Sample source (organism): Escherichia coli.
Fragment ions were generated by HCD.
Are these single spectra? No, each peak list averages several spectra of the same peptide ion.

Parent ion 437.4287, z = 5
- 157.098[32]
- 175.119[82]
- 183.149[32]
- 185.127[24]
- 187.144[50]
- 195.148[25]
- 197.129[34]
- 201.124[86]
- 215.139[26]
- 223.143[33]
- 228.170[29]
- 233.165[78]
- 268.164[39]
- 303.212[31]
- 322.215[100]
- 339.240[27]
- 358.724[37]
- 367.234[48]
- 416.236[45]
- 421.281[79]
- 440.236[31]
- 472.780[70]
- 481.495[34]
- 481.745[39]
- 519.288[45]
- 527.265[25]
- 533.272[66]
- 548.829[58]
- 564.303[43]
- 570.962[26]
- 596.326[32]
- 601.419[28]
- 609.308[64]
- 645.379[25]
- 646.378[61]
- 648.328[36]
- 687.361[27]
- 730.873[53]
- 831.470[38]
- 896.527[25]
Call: FLPN[+0.9840]LHSHRFWVESEKR
Conf.: 0.99
Molecular formula: C101H147N29O26 | Matched intensity: 29% | Bond coverage: 9 of 16 | Protein match: Large ribosomal subunit protein bL28 (rpmB, P0A7M2) | Protein positions: 29-45 | Organism: Escherichia coli | Stretches of unproven order: F1-P3, H8-V12, S14-E15
Peak identities:
y1: 175.119
a2: 233.165
y2: 303.212
y4: 519.288
y12^3+: 533.272
y13^3+: 570.962
y14^3+: 609.308
y5: 648.328
y10^2+: 687.361
y11^2+: 730.873